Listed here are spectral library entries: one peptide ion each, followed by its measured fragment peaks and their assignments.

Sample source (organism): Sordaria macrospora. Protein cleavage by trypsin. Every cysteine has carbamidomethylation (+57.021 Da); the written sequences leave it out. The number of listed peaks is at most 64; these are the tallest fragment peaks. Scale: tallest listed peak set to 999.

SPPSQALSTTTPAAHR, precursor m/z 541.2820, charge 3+
- 129.102 80
- 130.086 39
- 139.087 16
- 141.102 21 <int(PA-CO)>
- 147.113 51
- 157.097 358 <a2>
- 161.092 26
- 167.082 23 <b2-H2O>
- 169.097 17 <int(PA)>
- 175.120 71 <y1>
- 185.091 185 <b2>
- 216.097 18 <int(SQ)>
- 254.113 21
- 260.197 55
- 264.135 15 <b3-H2O>
- 282.144 18 <b3>
- 295.140 41 <int(PSQ-H2O)>
- 312.178 32 <y2>
- 313.150 50 <int(PSQ)>
- 341.181 18 <int(TPAA)>
- 366.182 18 <y3-NH3>
- 377.192 15 <int(PAAH)>
- 383.215 71 <y3>
- 384.186 86 <int(PSQA)>
- 410.202 25 <int(PPSQ)>
- 454.250 124 <y4>
- 469.283 26
- 481.240 26 <int(PPSQA)>
- 497.263 50
- 509.272 160
- 534.281 33 <y5-NH3>
- 550.260 30 <b6-H2O>
- 551.305 999 <y5>
- 568.270 108 <b6>
- 573.261 23
- 584.306 24 <int(PSQALS)>
- 594.324 29 <int(PPSQAL)>
- 608.326 23
- 652.352 190 <y6>
- 663.342 42 <b7-H2O>
- 667.335 17
- 681.355 97 <b7>
- 719.376 46 <y14²⁺>
- 732.366 17
- 750.381 51 <b8-H2O>
- 753.401 130 <y7>
- 758.345 74
- 764.393 19
- 768.386 57 <b8>
- 822.342 89
- 833.411 31
- 851.422 36 <b9-H2O>
- 854.445 83 <y8>
- 869.431 32 <b9>
- 871.428 40
- 905.460 55
- 923.467 21 <y9-H2O>
- 934.462 64
- 935.430 45
- 941.478 234 <y9>
- 952.471 19 <b10-H2O>
- 1054.559 78 <y10>
- 1125.595 44 <y11>
- 1154.483 24
P(correct): 0.98